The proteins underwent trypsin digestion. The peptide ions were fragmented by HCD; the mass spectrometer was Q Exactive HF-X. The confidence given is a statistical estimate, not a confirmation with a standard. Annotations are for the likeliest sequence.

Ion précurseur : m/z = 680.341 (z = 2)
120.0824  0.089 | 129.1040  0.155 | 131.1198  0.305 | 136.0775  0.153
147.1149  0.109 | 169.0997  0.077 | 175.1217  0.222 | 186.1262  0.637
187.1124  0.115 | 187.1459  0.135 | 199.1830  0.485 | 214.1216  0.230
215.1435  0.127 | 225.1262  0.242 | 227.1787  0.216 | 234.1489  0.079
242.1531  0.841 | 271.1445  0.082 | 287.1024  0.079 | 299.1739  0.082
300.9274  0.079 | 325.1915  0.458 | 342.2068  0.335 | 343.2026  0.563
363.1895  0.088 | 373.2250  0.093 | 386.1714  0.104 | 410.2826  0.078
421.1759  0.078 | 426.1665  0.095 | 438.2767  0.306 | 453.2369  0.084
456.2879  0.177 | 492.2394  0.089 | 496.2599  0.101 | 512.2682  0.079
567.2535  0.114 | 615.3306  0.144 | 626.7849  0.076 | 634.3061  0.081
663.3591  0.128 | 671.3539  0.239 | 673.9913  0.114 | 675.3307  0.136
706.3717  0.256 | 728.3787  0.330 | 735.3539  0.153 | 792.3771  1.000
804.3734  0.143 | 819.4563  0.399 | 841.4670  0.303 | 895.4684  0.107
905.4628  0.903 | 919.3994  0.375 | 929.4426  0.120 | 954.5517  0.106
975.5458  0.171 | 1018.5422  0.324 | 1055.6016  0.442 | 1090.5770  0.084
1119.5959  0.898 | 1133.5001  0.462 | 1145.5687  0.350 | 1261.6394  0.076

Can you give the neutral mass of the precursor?
Neutral mass: 1358.667 Da; formula: (m/z − 1.00728) × 2.

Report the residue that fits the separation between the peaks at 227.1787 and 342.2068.
A gap of 115.0281 fits aspartate (D), residue mass 115.0269.

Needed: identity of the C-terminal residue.
Arginine (R)

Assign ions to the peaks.
ion	m/z
Y immonium	136.0775
y1	175.1217
a2	199.1830
b2	227.1787
b3	342.2068
y4	512.2682
y9(2+)	567.2535
y5	675.3307
y6	804.3734
y7	919.3994
y9	1133.5001

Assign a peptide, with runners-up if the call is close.
  LLDVDEYEAHR, probability 0.99
Probably co-isolated: IQTIIGTM(ox)NPTR/2 at m/z 680.88, with b2 242.1531, b3 343.2026, y3 373.2250, b4 456.2879, y5 634.3061, y6 735.3539, y7 792.3771, y8 905.4628, y9 1018.5422, y10 1119.5959